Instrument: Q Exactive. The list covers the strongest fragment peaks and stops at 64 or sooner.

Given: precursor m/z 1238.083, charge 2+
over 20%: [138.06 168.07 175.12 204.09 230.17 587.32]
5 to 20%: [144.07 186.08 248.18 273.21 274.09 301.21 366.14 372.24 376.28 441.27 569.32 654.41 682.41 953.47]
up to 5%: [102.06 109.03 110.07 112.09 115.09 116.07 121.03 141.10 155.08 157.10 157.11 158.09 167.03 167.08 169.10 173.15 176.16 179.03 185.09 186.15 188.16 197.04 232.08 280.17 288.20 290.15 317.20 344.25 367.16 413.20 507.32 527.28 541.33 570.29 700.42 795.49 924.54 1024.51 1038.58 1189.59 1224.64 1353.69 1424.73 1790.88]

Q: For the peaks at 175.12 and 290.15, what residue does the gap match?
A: The interval measures 115.03 and matches aspartate (D), residue mass 115.03.

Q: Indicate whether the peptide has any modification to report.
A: Yes. The peptide carries the following: a TMT 6/10/11-plex tag on the N-terminus and phosphorylation on S3.

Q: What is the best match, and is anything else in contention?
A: [TMT6plex]-AAS[Phospho]QILENGEEAPGPDPSLDR
Estimated confidence: 0.99

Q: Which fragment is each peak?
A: 175.12 y1, 290.15 y2, 587.32 y5, 953.47 y9, 1024.51 y10, 301.21 b1, 372.24 b2, 157.11 y1-H2O, 158.09 y1-NH3, 570.29 y5-NH3, 441.27 b3-H3PO4, 569.32 b4-H3PO4, 682.41 b5-H3PO4, 795.49 b6-H3PO4, 924.54 b7-H3PO4, 1038.58 b8-H3PO4, 1224.64 b10-H3PO4, 1353.69 b11-H3PO4, 1424.73 b12-H3PO4, 1790.88 b16-H3PO4, 273.21 a1, 344.25 a2, 141.10 int. AP-CO, 155.08 int. PG, 157.10 int. PS-CO, 167.08 int. PS-H2O, 169.10 int. AP, 185.09 int. PS, 367.16 int. PGPD, 413.20 int. DPSL, 102.06 imm. E, 112.09 imm. R-NH3, 230.17 whole tag

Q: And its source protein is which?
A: Synaptotagmin-like protein 1 (SYTL1, Q8IYJ3), residues 214 to 234.

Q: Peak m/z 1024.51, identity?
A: m/z 1024.51 is y10: the last 10 residues (APGPDPSLDR), charge 1+.

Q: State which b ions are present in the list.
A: b1 and b2.

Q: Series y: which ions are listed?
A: y1, y2, y5, y9 and y10.